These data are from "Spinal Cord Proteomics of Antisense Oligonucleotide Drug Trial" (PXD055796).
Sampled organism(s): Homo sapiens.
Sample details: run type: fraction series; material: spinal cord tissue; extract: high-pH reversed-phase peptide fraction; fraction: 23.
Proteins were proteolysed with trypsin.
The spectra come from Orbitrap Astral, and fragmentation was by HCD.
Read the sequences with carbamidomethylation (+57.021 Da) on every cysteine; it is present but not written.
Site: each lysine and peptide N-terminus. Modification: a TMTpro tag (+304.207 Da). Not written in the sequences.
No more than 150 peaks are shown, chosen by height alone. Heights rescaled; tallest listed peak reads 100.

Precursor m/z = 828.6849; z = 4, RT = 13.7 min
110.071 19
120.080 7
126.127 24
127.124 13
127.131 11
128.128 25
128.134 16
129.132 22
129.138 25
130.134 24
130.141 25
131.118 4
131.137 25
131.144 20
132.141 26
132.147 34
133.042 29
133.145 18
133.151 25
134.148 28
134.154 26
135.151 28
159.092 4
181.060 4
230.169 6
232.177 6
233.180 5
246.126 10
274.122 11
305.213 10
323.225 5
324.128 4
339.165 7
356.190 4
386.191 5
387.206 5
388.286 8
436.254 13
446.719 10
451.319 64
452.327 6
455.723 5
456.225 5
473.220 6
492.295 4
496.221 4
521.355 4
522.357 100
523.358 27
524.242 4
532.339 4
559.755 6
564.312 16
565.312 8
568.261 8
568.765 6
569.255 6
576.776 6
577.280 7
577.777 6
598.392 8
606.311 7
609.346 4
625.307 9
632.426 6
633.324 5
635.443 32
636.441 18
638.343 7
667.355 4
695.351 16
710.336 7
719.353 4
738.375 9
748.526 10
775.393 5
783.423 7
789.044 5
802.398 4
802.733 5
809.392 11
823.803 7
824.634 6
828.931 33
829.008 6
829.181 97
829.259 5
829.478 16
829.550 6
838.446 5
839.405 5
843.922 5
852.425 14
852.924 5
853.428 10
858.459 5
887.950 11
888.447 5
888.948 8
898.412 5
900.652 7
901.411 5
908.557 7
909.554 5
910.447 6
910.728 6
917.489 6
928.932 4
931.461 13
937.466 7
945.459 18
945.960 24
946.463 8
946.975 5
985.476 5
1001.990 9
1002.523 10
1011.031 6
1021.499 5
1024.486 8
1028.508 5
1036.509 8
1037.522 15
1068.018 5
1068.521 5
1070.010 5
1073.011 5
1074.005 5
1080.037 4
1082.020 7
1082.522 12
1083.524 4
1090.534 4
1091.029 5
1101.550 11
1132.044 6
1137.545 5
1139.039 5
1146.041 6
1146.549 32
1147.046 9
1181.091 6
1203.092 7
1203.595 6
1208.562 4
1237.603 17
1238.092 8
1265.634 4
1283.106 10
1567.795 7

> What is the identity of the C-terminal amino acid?
The residue is lysine (K).

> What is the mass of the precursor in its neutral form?
In daltons, 3310.710, from (m/z − 1.00728) × 4.

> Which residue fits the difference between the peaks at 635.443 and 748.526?
The observed gap, 113.083, agrees with the residue mass of leucine or isoleucine (L/I), 113.084.

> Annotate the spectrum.
y1+ 451.319 | y2+ 522.357 | y3+ 635.443 | y4+ 748.526 | y5+ 908.557 | b1+ 436.254 | b2+ 564.312 | b3+ 695.351 | b4+ 809.392 | b5+ 910.447 | b6+ 1024.486 | b8+ 1265.634 | b12++ 852.425 | b13++ 887.950 | b14++ 945.459 | b15++ 1001.990 | b16++ 1082.020 | b17++ 1146.041 | b12-NH3++ 843.922 | b16-H2O++ 1073.011 | b17-NH3++ 1137.545 | a3+ 667.355 | int LC-CO 246.126 | int LC 274.122 | int HAD 324.128 | int NQL 356.190 | int LCL 387.206 | H immonium 110.071 | C(cam) immonium 133.042 | cleaved tag 305.213 | reporter ion 126.127 | reporter ion 127.124 | reporter ion 127.131 | reporter ion 128.128 | reporter ion 128.134 | reporter ion 129.132 | reporter ion 129.138 | reporter ion 130.134 | reporter ion 130.141 | reporter ion 131.137 | reporter ion 131.144 | reporter ion 132.141 | reporter ion 132.147 | reporter ion 133.145 | reporter ion 133.151 | reporter ion 134.148 | reporter ion 134.154 | reporter ion 135.151 | y1+ isotope 452.327 | y2+ isotope 523.358 | b2+ isotope 565.312 | y3+ isotope 636.441 | b12++ isotope 852.924 | b12++ 2nd isotope 853.428 | b13++ isotope 888.447 | b13++ 2nd isotope 888.948 | y5+ isotope 909.554 | b14++ isotope 945.960 | b14++ 2nd isotope 946.463 | b16++ isotope 1082.522

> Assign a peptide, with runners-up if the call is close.
#1 MQMNTNQLTSIHADLCQLCLLAK [near certain, 99%]

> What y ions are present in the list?
y1, y2, y3, y4 and y5.